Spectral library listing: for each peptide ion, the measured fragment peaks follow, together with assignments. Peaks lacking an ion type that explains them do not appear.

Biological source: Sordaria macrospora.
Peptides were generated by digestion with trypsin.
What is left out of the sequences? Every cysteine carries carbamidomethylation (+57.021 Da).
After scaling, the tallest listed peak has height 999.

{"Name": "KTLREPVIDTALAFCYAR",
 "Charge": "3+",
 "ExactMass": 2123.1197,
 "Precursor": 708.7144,
 "m_z": [157.133, 169.133, 173.092, 175.119, 185.128, 197.128, 199.071, 217.082, 229.118, 246.155, 270.109, 288.119, 358.661, 363.218, 392.192, 401.201, 409.220, 425.239, 499.335, 500.279, 552.221, 569.248, 628.378, 696.399, 704.914, 716.318, 725.426, 787.355, 796.503, 807.467, 824.500, 900.442, 937.587, 971.476, 1035.583, 1052.608, 1072.519, 1125.659, 1135.635, 1153.659, 1187.552, 1206.686, 1224.696, 1337.783],
 "relInt": [54, 29, 22, 68, 33, 24, 39, 28, 28, 22, 32, 15, 14, 10, 26, 22, 62, 13, 15, 14, 19, 235, 57, 22, 14, 618, 13, 999, 198, 65, 324, 615, 192, 225, 57, 240, 193, 30, 197, 161, 239, 151, 322, 91],
 "assignment": ["int. AL-CO", "int. PV-CO", "int. TA", "y1+", "int. AL", "int. PV", "int. DT-H2O", "int. DT", "int. ID", "y2+", "int. DTA-H2O", "int. DTA", "y5++", "b6++", "y3-NH3+", "int. IDTA", "y3+", "int. PVID", "b4+", "int. TLRE", "y4-NH3+", "y4+", "b5+", "b13-NH3++", "b13++", "y5+", "b6+", "y6+", "a7+", "b7-NH3+", "b7+", "y7+", "b8+", "y8+", "b9-NH3+", "b9+", "y9+", "a10+", "b10-H2O+", "b10+", "y10+", "b11-H2O+", "b11+", "b12+"]}
Estimated confidence: almost certain, 99%

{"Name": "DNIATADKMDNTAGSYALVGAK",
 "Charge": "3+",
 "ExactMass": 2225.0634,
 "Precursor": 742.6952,
 "m_z": [157.133, 173.092, 185.129, 200.139, 202.082, 212.066, 213.050, 216.097, 218.150, 230.077, 244.128, 275.171, 288.119, 315.166, 326.134, 343.161, 359.156, 374.240, 375.170, 379.160, 397.171, 414.199, 487.322, 497.240, 558.362, 721.425, 808.456, 865.477, 898.434, 936.515, 1037.564, 1075.483, 1189.516, 1249.613, 1266.624, 1380.638, 1866.887],
 "relInt": [14, 37, 24, 25, 85, 91, 91, 11, 24, 999, 45, 228, 13, 123, 18, 292, 24, 169, 20, 19, 18, 77, 61, 10, 124, 112, 128, 547, 22, 272, 50, 17, 33, 20, 50, 23, 38],
 "assignment": ["int. IA-CO", "int. AT", "int. IA", "y2-H2O+", "a2+", "b2-H2O+", "b2-NH3+", "int. NT", "y2+", "b2+", "int. DK", "y3+", "int. TAD", "a3+", "b3-NH3+", "b3+", "int. ATAD", "y4+", "int. DKM", "int. AGSY", "b4-NH3+", "b4+", "y5+", "b5-H2O+", "y6+", "y7+", "y8+", "y9+", "y18-NH3++", "y10+", "y11+", "b10+", "b11+", "y13-NH3+", "y13+", "y14-NH3+", "y19-NH3+"]}
Estimated confidence: almost certain, 99%